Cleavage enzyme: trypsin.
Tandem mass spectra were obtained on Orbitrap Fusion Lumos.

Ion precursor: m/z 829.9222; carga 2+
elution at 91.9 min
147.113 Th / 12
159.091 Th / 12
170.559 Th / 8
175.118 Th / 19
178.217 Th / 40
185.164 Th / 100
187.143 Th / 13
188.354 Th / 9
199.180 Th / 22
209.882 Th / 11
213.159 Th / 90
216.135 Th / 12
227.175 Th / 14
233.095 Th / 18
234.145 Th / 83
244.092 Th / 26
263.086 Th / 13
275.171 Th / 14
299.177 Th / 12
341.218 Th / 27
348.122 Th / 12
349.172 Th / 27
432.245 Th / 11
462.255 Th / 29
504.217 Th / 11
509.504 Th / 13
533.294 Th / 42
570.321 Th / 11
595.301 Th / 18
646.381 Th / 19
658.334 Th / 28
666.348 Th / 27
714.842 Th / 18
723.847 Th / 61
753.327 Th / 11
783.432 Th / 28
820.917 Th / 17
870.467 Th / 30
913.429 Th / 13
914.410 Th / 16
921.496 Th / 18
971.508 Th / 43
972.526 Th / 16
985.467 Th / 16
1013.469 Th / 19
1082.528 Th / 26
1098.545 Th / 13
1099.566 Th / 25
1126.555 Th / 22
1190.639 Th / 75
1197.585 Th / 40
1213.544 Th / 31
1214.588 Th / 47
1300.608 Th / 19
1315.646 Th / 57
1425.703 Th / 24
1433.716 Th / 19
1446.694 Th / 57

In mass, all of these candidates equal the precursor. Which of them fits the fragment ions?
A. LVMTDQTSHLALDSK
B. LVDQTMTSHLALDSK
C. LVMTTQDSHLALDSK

The answer is A.

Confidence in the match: 99%
Assigned peaks: 147.11: y1, 185.16: a2, 213.16: b2, 216.14: y2-H2O, 233.10: int(MT), 234.15: y2, 244.09: int(DQ), 348.12: int(MTD), 349.17: y3, 462.26: y4, 533.29: y5, 646.38: y6, 658.33: y12 2+, 714.84: y13-H2O 2+, 723.85: y13 2+, 783.43: y7, 820.92: parent-H2O 2+, 870.47: y8, 971.51: y9, 1013.47: b9, 1099.57: y10, 1126.56: b10, 1197.59: b11, 1214.59: y11, 1315.65: y12, 1425.70: b13, 1446.69: y13